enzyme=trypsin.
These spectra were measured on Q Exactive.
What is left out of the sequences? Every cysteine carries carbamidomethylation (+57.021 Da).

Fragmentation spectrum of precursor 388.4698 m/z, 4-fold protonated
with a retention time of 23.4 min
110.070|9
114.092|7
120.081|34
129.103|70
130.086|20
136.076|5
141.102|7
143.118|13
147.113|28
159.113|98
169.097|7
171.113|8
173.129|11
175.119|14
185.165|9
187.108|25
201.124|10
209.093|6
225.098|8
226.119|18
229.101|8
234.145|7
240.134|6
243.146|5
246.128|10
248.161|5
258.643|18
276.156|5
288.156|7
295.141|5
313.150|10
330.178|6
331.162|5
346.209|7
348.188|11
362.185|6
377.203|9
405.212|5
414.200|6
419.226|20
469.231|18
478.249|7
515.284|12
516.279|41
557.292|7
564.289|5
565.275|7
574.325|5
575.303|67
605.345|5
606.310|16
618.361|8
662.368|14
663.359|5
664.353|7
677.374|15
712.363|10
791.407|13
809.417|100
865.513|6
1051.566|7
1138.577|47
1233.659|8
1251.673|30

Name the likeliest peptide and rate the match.
  LSVLSNKPHPTTEK (confident)

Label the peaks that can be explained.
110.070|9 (immonium H)
114.092|7 (?)
120.081|34 (?)
129.103|70 (y(1)-H2O)
130.086|20 (y(1)-NH3)
136.076|5 (?)
141.102|7 (?)
143.118|13 (?)
147.113|28 (y(1))
159.113|98 (?)
169.097|7 (?)
171.113|8 (?)
173.129|11 (a(2))
175.119|14 (?)
185.165|9 (?)
187.108|25 (?)
201.124|10 (b(2))
209.093|6 (?)
225.098|8 (?)
226.119|18 (?)
229.101|8 (?)
234.145|7 (?)
240.134|6 (?)
243.146|5 (?)
246.128|10 (?)
248.161|5 (?)
258.643|18 (?)
276.156|5 (y(2))
288.156|7 (y(5)++)
295.141|5 (?)
313.150|10 (?)
330.178|6 (internal SNK)
331.162|5 (?)
346.209|7 (?)
348.188|11 (?)
362.185|6 (?)
377.203|9 (y(3))
405.212|5 (y(7)++)
414.200|6 (?)
419.226|20 (?)
469.231|18 (?)
478.249|7 (y(4))
515.284|12 (?)
516.279|41 (?)
557.292|7 (y(5)-H2O)
564.289|5 (?)
565.275|7 (?)
574.325|5 (?)
575.303|67 (y(5))
605.345|5 (?)
606.310|16 (?)
618.361|8 (?)
662.368|14 (?)
663.359|5 (?)
664.353|7 (?)
677.374|15 (?)
712.363|10 (y(6))
791.407|13 (y(7)-H2O)
809.417|100 (y(7))
865.513|6 (?)
1051.566|7 (?)
1138.577|47 (y(10))
1233.659|8 (y(11)-H2O)
1251.673|30 (y(11))

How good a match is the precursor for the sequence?
Against the calculated m/z of 388.4689, the error is +2.4 ppm.

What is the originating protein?
phosphoglycolate phosphatase (FUT82_07355, A0A0B7GTT1, Treponema phagedenis), residues 107 to 120.